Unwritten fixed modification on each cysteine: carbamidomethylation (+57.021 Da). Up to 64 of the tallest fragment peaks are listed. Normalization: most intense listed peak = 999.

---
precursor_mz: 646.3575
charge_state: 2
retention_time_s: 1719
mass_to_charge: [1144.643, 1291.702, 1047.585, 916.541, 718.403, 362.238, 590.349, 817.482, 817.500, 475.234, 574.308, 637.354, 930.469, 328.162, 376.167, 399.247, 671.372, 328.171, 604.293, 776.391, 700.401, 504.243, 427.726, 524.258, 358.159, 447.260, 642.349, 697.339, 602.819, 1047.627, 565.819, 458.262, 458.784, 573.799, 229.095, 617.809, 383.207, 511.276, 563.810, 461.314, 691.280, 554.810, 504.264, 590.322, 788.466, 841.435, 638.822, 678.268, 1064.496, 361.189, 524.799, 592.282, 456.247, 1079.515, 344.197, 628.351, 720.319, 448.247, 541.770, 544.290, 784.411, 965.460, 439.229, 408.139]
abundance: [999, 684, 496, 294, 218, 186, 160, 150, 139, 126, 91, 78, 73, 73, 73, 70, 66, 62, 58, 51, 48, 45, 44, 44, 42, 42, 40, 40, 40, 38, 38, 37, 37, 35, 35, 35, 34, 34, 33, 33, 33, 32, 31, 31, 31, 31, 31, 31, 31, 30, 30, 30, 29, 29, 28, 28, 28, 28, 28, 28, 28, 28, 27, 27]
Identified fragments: y3 = 362.238 | y4 = 461.314 | y5 = 590.349 | y6 = 718.403 | y7 = 817.482 | y8 = 916.541 | y8++ = 458.784 | y9 = 1047.585 | y10 = 1144.643 | b3 = 376.167 | b4 = 475.234 | b5 = 574.308 | b8 = 930.469 | y6-H2O = 700.401 | y10-H2O++ = 563.810 | b3-H2O = 358.159 | precursor-H2O++ = 637.354 | precursor = 1291.702 | int(VVQE) = 456.247
ID: FPMVVQEVSKK
ID confidence: 0.99
PTMs: none | Molecular formula: C59H98N14O16S | Error: -0.1 ppm | Backbone bonds with an ion: 8 of 10 | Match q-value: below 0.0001 | Protein match: Leu/Ile/Val-binding protein homolog 4 (BruAb2_0024, Q57A58) | Position in protein: 369-379 | Protein's organism: Brucella abortus | Order not fixed by the main ion series: S9-K11

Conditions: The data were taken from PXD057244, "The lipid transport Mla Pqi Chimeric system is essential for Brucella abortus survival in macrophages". Sampled organism(s): Brucella abortus. The sample: material: cell lysate; extract: Strep-tag affinity pull-down of MpcA (MagStrep XT beads). Enzyme: trypsin. What were the spectra measured on? timsTOF Pro.